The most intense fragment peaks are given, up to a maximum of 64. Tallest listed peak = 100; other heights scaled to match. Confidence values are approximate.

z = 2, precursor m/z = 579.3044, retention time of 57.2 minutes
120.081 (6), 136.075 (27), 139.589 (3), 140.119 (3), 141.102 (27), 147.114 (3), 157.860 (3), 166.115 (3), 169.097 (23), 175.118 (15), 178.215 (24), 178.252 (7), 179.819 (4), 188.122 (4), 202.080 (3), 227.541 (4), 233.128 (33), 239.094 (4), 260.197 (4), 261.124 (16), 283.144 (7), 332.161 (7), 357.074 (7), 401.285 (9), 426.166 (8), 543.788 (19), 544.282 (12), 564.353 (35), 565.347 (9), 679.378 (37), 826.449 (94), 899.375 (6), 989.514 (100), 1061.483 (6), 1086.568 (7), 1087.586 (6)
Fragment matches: 120.081: F immonium; 136.075: Y immonium; 141.102: a2+; 169.097: b2+; 175.118: y1+; 233.128: int(PY-CO); 261.124: int(PY); 332.161: b3+; 401.285: y3+; 426.166: int(YFD); 543.788: y8++; 564.353: y4+; 679.378: y5+; 826.449: y6+; 989.514: y7+; 1086.568: y8+
Best match: APYFDYIIR
Conf.: 99%
Formula: C57H80N12O14
Precursor mass error: +2.2 ppm
Share of listed intensity explained: 79%
Backbone bonds with an ion: 7 of 8
Protein match: Allophycocyanin gamma subunit (apcD, M9PRP6)
Location: 150-158
Observed mass: 1156.594 Da
Cleavage: one end was not made by the enzyme
Stretches of unproven order: none

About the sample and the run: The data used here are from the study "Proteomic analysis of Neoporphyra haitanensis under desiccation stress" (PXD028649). Material from Pyropia haitanensis was analysed. Experimental condition: material: thalli; treatment: desiccation to 5% relative water content. The sample was digested using trypsin. Mass spectrometer: Orbitrap Fusion Lumos. Fragmentation method: HCD.